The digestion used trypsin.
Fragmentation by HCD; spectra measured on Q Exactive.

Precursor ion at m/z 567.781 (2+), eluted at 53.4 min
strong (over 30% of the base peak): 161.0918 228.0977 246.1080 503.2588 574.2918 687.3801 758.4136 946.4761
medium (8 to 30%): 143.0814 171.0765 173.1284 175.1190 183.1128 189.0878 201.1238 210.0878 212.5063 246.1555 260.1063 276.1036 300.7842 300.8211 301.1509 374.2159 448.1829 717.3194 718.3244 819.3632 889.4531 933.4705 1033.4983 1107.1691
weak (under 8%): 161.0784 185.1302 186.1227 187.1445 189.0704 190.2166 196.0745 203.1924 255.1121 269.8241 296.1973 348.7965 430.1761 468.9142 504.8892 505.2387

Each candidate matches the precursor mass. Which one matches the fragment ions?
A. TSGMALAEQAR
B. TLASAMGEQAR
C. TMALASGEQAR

A
Count of matched b and y ions: 13 for A, 5 for B and 5 for C.

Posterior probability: 99%
Annotated peaks: a(2) = 161.0918, b(2)-H2O = 171.0765, y(1) = 175.1190, internal-AL = 185.1302, internal-GM = 189.0704, b(2) = 189.0878, b(3)-H2O = 228.0977, b(3) = 246.1080, y(2) = 246.1555, internal-GMA = 260.1063, y(3) = 374.2159, b(5)-H2O = 430.1761, b(5) = 448.1829, y(4) = 503.2588, y(5) = 574.2918, y(6) = 687.3801, y(7) = 758.4136, y(8) = 889.4531, y(9) = 946.4761, y(10) = 1033.4983